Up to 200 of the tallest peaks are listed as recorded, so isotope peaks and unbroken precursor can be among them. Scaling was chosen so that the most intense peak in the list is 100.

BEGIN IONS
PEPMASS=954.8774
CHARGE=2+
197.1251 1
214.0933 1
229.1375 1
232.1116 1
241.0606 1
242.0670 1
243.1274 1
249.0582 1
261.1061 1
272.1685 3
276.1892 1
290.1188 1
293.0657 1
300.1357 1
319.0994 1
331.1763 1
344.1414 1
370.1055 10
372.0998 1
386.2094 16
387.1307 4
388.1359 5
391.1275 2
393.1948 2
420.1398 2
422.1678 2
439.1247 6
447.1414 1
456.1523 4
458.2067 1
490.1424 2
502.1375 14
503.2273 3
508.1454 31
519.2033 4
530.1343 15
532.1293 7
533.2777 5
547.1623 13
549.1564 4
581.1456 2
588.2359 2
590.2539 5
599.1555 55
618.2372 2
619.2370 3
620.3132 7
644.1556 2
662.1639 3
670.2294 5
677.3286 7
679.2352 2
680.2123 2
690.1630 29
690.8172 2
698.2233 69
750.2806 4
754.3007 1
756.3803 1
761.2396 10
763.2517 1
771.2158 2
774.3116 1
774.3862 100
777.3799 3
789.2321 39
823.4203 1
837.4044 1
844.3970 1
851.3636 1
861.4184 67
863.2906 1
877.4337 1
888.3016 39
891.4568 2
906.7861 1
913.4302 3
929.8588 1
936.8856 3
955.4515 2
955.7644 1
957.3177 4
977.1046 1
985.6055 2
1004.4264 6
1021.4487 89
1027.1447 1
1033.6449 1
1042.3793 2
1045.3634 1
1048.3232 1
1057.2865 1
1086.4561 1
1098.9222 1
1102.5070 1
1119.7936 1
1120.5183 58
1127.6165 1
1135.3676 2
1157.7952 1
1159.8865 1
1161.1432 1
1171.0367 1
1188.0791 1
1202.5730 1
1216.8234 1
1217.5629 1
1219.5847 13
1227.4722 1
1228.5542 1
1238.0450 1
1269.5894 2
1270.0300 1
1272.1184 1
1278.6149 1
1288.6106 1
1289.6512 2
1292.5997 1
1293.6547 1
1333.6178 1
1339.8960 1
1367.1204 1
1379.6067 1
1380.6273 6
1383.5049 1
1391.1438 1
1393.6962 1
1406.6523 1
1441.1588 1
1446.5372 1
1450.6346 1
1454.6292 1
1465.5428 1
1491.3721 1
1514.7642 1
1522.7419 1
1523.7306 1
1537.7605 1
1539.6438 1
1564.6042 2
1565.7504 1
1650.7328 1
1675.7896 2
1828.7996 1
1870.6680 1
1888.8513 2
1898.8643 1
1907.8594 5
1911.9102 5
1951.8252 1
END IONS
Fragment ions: b2 at 241.0606, y2 at 272.1685, b3 at 370.1055, y3 at 386.2094, internal-PEC[Carbamidomethyl] at 387.1307, a4 at 502.1375, internal-C[Carbamidomethyl]C[Carbamidomethyl]VV at 519.2033, b4 at 530.1343, y4 at 533.2777, internal-PEC[Carbamidomethyl]C[Carbamidomethyl] at 547.1623, y5 at 620.3132, y6 at 677.3286, b5 at 690.1630, y7-H2O at 756.3803, a6 at 761.2396, b6-H2O at 771.2158, y7 at 774.3862, b6 at 789.2321, y8-NH3 at 844.3970, y8 at 861.4184, b7 at 888.3016, y9-NH3 at 1004.4264, y9 at 1021.4487, b8 at 1048.3232, y10-H2O at 1102.5070, y10 at 1120.5183, b9 at 1135.3676, y11 at 1219.5847, y12 at 1379.6067, y13 at 1539.6438
Ranking:
  C[Pyro-carbamidomethyl]PEC[Carbamidomethyl]C[Carbamidomethyl]VVC[Carbamidomethyl]SPGSFNPR (prob. 70%)
Observed mass: 1907.740 Da

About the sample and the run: Material from Mus musculus was analysed. Sample conditions: material: sperm from caudal epididymis; time: 8 weeks old; multiplexed genotypes: Tmem232 knockout and wild type. Protein digestion was performed with trypsin. Which instrument? timsTOF Pro. Fragment m/z values are singly charged equivalents where a charge could be assigned, and as recorded otherwise.